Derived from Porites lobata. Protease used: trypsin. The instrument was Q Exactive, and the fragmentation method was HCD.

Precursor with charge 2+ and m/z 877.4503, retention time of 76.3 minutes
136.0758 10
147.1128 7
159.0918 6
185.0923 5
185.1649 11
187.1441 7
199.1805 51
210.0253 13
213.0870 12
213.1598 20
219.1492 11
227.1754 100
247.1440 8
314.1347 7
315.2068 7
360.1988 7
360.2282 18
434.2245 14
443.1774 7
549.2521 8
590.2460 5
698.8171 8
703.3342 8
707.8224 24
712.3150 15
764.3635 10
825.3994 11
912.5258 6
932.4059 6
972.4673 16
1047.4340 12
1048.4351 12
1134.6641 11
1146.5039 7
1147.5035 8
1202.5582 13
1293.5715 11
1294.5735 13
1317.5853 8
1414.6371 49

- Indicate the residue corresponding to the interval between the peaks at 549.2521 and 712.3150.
  The residue matching the gap of 163.0629 is tyrosine (Y), residue mass 163.0633.

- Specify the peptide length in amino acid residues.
  The peptide is 15 residues long.

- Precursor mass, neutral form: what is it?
  The calculation (m/z − 1.00728) × 2 returns 1752.886 Da.

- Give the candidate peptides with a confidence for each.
  ILLPDTEFLYDTGEK
Match confidence: 99%

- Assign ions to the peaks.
  b2 at 227.1754; a2 at 199.1805; y12 at 1414.6371; y12++ at 707.8224; y8 at 972.4673; y6 at 712.3150; y4 at 434.2245; y10 at 1202.5582; PD internal at 213.0870; y7 at 825.3994; y13++ at 764.3635; Imm-Y at 136.0758; y11 at 1317.5853; y5 at 549.2521; y12-H2O++ at 698.8171; PDTE internal at 443.1774; PDT internal at 314.1347; y1 at 147.1128; PDTEF internal at 590.2460; PD-CO internal at 185.0923
Further peaks fit a co-eluting peptide: VLFVFVDNDVEDNAR/2 at m/z 876.43, with b2 at 213.1598; y3 at 360.1988; b3 at 360.2282; y6 at 703.3342; y8 at 932.4059; y9 at 1047.4340; y10 at 1146.5039; y11 at 1293.5715